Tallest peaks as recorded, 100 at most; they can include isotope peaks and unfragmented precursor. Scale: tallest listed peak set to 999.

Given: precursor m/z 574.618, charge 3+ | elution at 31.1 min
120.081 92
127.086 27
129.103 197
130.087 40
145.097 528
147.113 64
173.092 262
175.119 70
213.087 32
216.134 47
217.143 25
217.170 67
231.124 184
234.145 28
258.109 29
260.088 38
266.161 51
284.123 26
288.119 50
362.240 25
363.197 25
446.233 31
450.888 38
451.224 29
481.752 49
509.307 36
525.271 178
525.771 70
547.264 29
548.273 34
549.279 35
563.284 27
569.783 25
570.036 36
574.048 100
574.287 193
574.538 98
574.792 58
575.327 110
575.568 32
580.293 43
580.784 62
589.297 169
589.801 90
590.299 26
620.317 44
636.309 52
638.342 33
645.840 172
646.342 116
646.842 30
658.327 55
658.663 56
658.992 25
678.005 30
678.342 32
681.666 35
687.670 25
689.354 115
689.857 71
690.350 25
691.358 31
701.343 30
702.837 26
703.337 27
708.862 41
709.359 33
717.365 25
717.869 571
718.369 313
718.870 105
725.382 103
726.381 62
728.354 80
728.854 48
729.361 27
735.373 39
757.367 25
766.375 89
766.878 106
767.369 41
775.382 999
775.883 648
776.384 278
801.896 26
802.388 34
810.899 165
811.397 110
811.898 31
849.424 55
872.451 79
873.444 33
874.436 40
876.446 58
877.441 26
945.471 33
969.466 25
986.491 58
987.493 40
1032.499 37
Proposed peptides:
1. TADGSLQSASSEGSRLR: 0.99
Modifications: none | Formula: C67H116N24O29 | Calculated mass: 1720.8340 Da | Share of listed intensity explained: 65% | Source protein: Fragile X messenger ribonucleoprotein 1 (Fmr1, P35922) | Measured neutral mass: 1720.832 Da | Residues whose order the peaks leave open: S10-L16
Peak assignments: 145.10 is a2; 173.09 is b2; 175.12 is y1; 260.09 is internal DGS; 288.12 is b3; 446.23 is y8++; 481.75 is y9++; 525.27 is y10++; 525.77 is y10++ M+1; 580.29 is y11-H2O++; 580.78 is y11-NH3++; 589.30 is y11++; 589.80 is y11++ M+1; 590.30 is y11++ M+2; 645.84 is y12++; 646.34 is y12++ M+1; 646.84 is y12++ M+2; 689.35 is y13++; 689.86 is y13++ M+1; 708.86 is y14-H2O++; 709.36 is y14-H2O++ M+1; 717.87 is y14++; 718.37 is y14++ M+1; 718.87 is y14++ M+2; 766.38 is y15-H2O++; 766.88 is y15-NH3++; 775.38 is y15++; 775.88 is y15++ M+1; 776.38 is y15++ M+2; 801.90 is y16-H2O++; 802.39 is y16-NH3++; 810.90 is y16++; 811.40 is y16++ M+1; 811.90 is y16++ M+2; 873.44 is y8-H2O; 874.44 is y8-NH3; 945.47 is y9-NH3; 1032.50 is y10-NH3

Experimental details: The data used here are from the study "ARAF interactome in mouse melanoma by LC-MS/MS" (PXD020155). Sample species: Mus musculus. Conditions of this sample: strain: NRAS-mutated mouse melanoma cells; material: cultured melanoma cells; medium: HAM F-12 with 10% fetal bovine serum; extract: anti-ARAF immunoprecipitation, on-bead tryptic digest. Digestion: trypsin. Acquired on Q Exactive HF-X with HCD.